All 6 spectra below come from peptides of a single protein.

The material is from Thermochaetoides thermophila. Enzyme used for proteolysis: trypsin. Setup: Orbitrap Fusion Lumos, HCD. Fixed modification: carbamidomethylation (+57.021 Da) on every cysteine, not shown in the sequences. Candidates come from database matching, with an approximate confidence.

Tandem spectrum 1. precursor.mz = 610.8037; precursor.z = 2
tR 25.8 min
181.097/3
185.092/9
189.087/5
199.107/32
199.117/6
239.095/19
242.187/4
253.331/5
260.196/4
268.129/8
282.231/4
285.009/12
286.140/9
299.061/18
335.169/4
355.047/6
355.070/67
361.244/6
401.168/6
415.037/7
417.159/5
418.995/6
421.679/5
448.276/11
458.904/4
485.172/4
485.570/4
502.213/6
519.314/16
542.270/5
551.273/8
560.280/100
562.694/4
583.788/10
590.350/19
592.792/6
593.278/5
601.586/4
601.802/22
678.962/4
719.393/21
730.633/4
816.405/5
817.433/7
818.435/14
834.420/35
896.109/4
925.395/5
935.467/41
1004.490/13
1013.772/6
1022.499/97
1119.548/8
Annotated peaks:
ion	m/z
y2 +LK	260.196
y3 +T	361.244
y4 +S	448.276
y5 +A	519.314
y6 +A	590.350
y7 +E	719.393
y8 +D	834.420
y9 +T	935.467
y10 +S	1022.499
y11 +P	1119.548
y11^2	560.280
b2 +TP	199.107
b3 +S	286.140
b5 +TD	502.213
y2-H2O	242.187
y8-H2O	816.405
y10-H2O	1004.490
y11-H2O^2	551.273
b2-H2O	181.097
b3-H2O	268.129
precursor-H2O^2	601.802
int(PS)	185.092
int(ST)	189.087
int(PSTD)	401.168
int(TDEA)	417.159
Putative IDs:
1) TPSTDEAASTLK | 0.99

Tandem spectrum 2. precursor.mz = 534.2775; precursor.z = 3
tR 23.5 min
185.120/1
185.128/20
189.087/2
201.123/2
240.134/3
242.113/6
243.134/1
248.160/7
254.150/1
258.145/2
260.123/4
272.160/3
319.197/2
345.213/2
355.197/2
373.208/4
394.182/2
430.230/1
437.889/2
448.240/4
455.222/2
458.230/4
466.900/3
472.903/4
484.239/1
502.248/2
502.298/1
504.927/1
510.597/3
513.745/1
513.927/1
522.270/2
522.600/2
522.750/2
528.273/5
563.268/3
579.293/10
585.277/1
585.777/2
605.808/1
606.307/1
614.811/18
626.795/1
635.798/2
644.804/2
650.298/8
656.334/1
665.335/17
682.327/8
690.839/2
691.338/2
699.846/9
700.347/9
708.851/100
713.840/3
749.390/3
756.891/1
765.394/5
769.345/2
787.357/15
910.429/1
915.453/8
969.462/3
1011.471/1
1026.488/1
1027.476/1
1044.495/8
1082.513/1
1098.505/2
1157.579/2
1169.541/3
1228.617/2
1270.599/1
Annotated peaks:
ion	m/z
y2 +TK	248.160
y3 +A	319.197
y4 +E	448.240
y5 +D	563.268
y6 +S	650.298
y7 +H	787.357
y7^2	394.182
y8 +K	915.453
y8^2	458.230
y9 +E	1044.495
y9^2	522.750
y10 +L	1157.579
y10^2	579.293
y11 +A	1228.617
y11^2	614.811
y12^2 +T	665.335
y13^2 +S	708.851
y13^3	472.903
y14^2 +L	765.394
y14^3	510.597
b2 +AL	185.128
b3 +S	272.160
b4 +T	373.208
y4-H2O	430.230
y7-H2O	769.345
y9-H2O	1026.488
y9-NH3	1027.476
y9-H2O^2	513.745
y11-H2O^2	605.808
y12-H2O^2	656.334
y13-H2O^2	699.846
b3-H2O	254.150
b4-H2O	355.197
a4	345.213
precursor-H2O^3	528.273
int(ST)	189.087
int(LS)	201.123
int(EK-H2O)	240.134
int(STA-H2O)	242.113
int(LE)	243.134
int(EK)	258.145
int(STA)	260.123
y11-H2O^2 13C	606.307
y13-H2O^2 13C	700.347
Putative IDs:
1) ALSTALEKHSDEATK | 0.99

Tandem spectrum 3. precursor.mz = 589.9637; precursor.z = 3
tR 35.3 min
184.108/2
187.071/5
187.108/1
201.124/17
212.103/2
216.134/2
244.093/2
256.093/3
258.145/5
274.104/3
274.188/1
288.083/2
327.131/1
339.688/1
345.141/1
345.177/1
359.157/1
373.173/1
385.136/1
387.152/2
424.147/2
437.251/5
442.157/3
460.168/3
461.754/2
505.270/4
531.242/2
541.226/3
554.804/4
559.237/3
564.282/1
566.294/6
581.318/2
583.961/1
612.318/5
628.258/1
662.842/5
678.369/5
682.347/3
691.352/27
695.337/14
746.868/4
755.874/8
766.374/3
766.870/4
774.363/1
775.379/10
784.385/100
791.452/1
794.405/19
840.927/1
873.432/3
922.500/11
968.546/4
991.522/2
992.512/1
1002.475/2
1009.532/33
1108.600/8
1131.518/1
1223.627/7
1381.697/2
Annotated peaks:
ion	m/z
y2 +VR	274.188
y3 +Y	437.251
y4 +E	566.294
y5 +E	695.337
y6 +V	794.405
y7 +K	922.500
y7^2	461.754
y8 +S	1009.532
y8^2	505.270
y9 +V	1108.600
y9^2	554.804
y10 +D	1223.627
y10^2	612.318
y11^2 +T	662.842
y12 +G	1381.697
y12^2	691.352
y13^2 +E	755.874
y14^2 +G	784.385
y15^2 +L	840.927
b2 +SL	201.124
b3 +G	258.145
y8-H2O	991.522
y8-NH3	992.512
y12-H2O^2	682.347
y13-H2O^2	746.868
y14-H2O^2	775.379
precursor-H2O^3	583.961
int(GE)	187.071
int(VS)	187.108
int(SK)	216.134
int(GEG)	244.093
int(GTD-H2O)	256.093
int(GTD)	274.104
int(GEGT)	345.141
int(GTDV)	373.173
Putative IDs:
1) SLGEGTDVSKVEEYVR | 0.99

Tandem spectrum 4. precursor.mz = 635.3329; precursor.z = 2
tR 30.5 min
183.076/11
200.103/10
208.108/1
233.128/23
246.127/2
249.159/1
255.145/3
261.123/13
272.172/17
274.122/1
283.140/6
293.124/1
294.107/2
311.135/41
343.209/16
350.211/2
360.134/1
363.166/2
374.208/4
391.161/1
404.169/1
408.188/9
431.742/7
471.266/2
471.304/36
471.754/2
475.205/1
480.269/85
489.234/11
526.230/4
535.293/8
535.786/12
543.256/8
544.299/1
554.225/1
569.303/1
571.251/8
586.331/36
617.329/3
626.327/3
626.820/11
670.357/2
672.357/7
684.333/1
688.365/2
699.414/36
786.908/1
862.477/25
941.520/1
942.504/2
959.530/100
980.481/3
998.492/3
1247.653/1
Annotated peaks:
ion	m/z
y2 +PR	272.172
y3 +A	343.209
y4 +K	471.304
y5 +D	586.331
y6 +L	699.414
y6^2	350.211
y7 +Y	862.477
y7^2	431.742
y8 +P	959.530
y8^2	480.269
y9^2 +Q	544.299
b2 +(-17.03)-QA	183.076
b3 +Q	311.135
b4 +P	408.188
b5 +Y	571.251
b6 +L	684.333
b9 +DKA	998.492
y2-NH3	255.145
y5-NH3	569.303
y8-H2O	941.520
y8-NH3	942.504
y8-H2O^2	471.266
y8-NH3^2	471.754
y9-H2O^2	535.293
y9-NH3^2	535.786
b3-H2O	293.124
b3-NH3	294.107
b4-NH3	391.161
b5-NH3	554.225
b9-H2O	980.481
a3	283.140
a5	543.256
precursor-H2O^2	626.327
precursor-NH3^2	626.820
int(AQ)	200.103
int(PY-CO)	233.128
int(PY)	261.123
int(PYL)	374.208
int(PYLD)	489.234
int(PYLDK)	617.329
int(PYLDKA)	688.365
Putative IDs:
1) (-17.03)-QAQPYLDKAPR | 0.99

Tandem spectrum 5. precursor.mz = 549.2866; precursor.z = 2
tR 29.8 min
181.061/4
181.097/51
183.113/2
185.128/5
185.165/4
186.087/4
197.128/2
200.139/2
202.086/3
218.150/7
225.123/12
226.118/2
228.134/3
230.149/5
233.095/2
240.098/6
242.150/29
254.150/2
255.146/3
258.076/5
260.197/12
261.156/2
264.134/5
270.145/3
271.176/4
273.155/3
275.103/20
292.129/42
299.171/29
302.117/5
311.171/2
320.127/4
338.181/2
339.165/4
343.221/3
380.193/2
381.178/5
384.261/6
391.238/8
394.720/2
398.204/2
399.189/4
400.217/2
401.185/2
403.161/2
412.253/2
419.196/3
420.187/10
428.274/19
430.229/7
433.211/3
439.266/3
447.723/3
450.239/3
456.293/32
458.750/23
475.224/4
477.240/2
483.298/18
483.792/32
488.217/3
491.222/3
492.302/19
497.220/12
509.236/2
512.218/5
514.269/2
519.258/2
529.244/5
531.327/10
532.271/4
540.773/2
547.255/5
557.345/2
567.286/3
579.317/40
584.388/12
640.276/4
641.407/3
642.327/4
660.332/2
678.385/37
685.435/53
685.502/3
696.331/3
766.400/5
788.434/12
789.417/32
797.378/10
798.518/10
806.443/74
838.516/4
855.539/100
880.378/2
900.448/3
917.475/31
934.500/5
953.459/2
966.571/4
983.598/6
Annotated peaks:
ion	m/z
y2 +IK	260.197
y3 +M	391.238
y5 +ST	579.317
y6 +V	678.385
y7 +Q	806.443
y8 +Q	934.500
b2 +YQ	292.129
b3 +Q	420.187
b4 +V	519.258
y7-H2O	788.434
y7-NH3	789.417
y7-H2O^2	394.720
y8-NH3	917.475
y8-H2O^2	458.750
b2-NH3	275.103
b3-NH3	403.161
a2	264.134
precursor-NH3^2	540.773
int(STM-H2O)	302.117
int(STM)	320.127
int(VSTM)	419.196
int(STMI)	433.211
Putative IDs:
1) YQQVSTMIK | 0.99

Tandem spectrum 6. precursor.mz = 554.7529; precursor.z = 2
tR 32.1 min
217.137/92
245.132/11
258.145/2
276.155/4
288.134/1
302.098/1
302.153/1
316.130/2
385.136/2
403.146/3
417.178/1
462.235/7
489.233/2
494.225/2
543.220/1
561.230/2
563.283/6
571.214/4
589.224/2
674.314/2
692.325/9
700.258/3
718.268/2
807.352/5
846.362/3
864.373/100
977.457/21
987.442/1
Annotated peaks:
ion	m/z
y2 +EK	276.155
y3 +W	462.235
y4 +T	563.283
y5 +E	692.325
y6 +D	807.352
y7 +G	864.373
y8 +I	977.457
y8^2	489.233
b2 +MI	245.132
b3 +G	302.153
b4 +D	417.178
y2-H2O	258.145
y5-H2O	674.314
y7-H2O	846.362
a2	217.137
int(TW)	288.134
int(GDE)	302.098
int(WE)	316.130
int(GDET)	403.146
Putative IDs:
1) MIGDETWEK | 0.99

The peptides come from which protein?
Uncharacterized protein (CTHT_0040010, G0S8Q9, Chaetomium thermophilum).

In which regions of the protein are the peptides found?
YQQVSTMIK (80-88), TPSTDEAASTLK (91-102), MIGDETWEK (256-264), QAQPYLDKAPR (268-278), SLGEGTDVSKVEEYVR (304-319), ALSTALEKHSDEATK (371-385).

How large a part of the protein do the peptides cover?
17% coverage, from 72 of 416 residues.